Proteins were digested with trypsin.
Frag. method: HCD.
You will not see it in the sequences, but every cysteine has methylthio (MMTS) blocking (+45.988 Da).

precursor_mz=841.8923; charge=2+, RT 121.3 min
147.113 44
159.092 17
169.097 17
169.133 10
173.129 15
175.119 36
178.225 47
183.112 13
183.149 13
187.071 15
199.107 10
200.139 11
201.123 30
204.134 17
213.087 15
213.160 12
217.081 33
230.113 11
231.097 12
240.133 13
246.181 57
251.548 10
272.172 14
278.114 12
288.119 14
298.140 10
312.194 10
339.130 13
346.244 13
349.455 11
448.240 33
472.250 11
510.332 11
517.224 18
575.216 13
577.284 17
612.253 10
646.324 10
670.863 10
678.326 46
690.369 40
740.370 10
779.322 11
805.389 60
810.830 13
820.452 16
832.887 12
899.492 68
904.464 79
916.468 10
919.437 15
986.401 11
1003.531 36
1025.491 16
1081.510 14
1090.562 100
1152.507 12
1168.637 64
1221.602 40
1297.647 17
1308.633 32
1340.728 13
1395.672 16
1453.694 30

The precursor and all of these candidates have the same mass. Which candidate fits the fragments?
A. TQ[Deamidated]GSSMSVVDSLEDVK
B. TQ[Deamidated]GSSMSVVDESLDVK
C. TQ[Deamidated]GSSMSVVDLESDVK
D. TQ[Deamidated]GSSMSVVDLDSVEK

It is C, TQ[Deamidated]GSSMSVVDLESDVK.

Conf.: high
Ion assignments: 147.113 [y1]; 187.071 [int(Q[Deamidated]G)]; 213.087 [b2-18]; 217.081 [int(ES)]; 231.097 [b2]; 246.181 [y2]; 288.119 [b3]; 448.240 [y4]; 575.216 [b6-18]; 577.284 [y5]; 690.369 [y6]; 779.322 [b8]; 805.389 [y7]; 832.887 [prec-18^2+]; 904.464 [y8]; 1003.531 [y9]; 1090.562 [y10]; 1221.602 [y11]; 1308.633 [y12]; 1395.672 [y13]